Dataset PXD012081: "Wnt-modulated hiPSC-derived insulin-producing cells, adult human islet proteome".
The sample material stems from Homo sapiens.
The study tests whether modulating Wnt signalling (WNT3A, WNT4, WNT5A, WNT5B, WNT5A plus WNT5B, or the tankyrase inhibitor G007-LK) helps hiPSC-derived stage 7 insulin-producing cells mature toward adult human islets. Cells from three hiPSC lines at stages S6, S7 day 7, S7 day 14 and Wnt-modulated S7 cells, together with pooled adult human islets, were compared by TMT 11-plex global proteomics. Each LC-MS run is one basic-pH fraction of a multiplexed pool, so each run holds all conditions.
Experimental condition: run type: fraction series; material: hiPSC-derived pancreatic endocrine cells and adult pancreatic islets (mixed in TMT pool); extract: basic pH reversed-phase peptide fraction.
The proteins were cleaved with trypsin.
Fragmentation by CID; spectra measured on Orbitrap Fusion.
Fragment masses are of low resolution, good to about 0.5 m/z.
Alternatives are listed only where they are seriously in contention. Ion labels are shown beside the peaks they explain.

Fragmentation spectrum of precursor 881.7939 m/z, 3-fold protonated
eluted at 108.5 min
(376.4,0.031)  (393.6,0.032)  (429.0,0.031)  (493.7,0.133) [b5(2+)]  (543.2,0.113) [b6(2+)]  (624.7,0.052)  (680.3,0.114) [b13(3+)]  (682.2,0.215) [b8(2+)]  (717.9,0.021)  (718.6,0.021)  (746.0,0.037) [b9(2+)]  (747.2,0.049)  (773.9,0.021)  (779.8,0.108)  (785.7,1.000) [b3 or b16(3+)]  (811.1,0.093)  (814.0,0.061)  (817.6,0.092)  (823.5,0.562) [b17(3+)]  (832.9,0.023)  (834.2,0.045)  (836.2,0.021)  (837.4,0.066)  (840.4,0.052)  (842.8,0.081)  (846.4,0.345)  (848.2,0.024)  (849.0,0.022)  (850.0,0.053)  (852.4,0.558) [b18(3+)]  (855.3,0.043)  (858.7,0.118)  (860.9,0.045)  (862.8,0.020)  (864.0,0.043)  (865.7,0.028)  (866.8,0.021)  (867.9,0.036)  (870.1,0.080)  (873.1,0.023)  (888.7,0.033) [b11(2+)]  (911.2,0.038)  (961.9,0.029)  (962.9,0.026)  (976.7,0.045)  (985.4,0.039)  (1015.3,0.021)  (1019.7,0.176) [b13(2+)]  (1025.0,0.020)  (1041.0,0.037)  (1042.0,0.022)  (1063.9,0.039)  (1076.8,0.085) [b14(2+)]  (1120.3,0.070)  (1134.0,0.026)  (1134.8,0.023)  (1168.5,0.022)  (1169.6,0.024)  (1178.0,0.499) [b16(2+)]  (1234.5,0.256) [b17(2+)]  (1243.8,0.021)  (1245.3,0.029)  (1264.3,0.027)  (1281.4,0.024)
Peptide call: (+229.16)-K(+229.16)VVAEVYDQERFDNSDLSA [very high]
Chemical formula: C110[13C]8H185N27[15N]2O39 | Monoisotopic mass: 2642.3594 Da | Precursor error: +0.2 ppm | Intensity explained: 61% | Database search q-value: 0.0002